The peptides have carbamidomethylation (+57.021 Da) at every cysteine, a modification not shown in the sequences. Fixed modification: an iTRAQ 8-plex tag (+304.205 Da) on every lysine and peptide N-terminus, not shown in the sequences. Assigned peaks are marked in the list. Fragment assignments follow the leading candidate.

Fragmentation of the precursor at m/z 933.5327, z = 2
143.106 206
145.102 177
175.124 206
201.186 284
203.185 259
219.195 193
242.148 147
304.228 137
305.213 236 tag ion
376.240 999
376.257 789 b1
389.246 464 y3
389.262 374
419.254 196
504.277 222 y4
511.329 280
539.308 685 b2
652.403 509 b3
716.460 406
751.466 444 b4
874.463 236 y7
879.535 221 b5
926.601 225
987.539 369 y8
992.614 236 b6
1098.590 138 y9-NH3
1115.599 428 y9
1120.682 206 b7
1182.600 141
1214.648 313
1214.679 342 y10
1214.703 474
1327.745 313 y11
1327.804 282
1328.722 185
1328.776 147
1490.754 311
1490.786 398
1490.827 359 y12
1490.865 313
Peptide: AYIVQLQIEDLTR
P(correct): 0.99
Mods: only the fixed ones
Elemental formula: C77[13C]7H140N21[15N]O25
Mass error: -3.0 ppm
Explained intensity: 48%
Bond coverage: 9 of 12
Organism: Felis catus
Neutral mass: 1865.051 Da
Stretches of unproven order: I8-E9, L11-R13

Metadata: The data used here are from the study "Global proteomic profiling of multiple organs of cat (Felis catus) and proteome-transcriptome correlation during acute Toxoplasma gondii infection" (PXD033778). Biological source: Felis catus. Sample details: time: 7 days post-infection. Proteolysis was carried out with trypsin. Measurements were performed with TripleTOF 5600 as the instrument.